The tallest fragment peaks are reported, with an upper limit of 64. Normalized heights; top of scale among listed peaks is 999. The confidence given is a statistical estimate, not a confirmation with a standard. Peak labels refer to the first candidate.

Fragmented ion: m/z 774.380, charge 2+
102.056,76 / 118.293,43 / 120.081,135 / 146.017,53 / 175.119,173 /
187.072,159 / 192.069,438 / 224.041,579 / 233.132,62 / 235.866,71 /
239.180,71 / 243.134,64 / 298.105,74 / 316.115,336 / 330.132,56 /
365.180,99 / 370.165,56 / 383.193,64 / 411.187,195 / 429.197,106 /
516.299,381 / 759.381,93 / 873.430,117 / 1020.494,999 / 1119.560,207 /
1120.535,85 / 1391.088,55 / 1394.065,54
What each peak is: 102.056 = a1+; 120.081 = immonium F; 175.119 = y1+; 187.072 = b2+; 243.134 = int. EL; 298.105 = b3-H2O+; 316.115 = b3+; 411.187 = b4-H2O+; 429.197 = b4+; 516.299 = y4+; 759.381 = y6+; 873.430 = y7+; 1020.494 = y8+; 1119.560 = y9+
Suggested sequence: EGELVFNNEPIMR 0.99
PTMs: none | Calculated mass: 1546.7450 Da | Intensity explained: 64% | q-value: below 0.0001 | Protein: Nicotinate phosphoribosyltransferase (pncB, O32090) | Position in protein: 105-117

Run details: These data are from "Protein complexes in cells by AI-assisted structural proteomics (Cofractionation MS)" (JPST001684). Origin (species): Bacillus subtilis subsp. subtilis str. 168. The proteins underwent trypsin digestion. The experiment used Q Exactive as its mass spectrometer.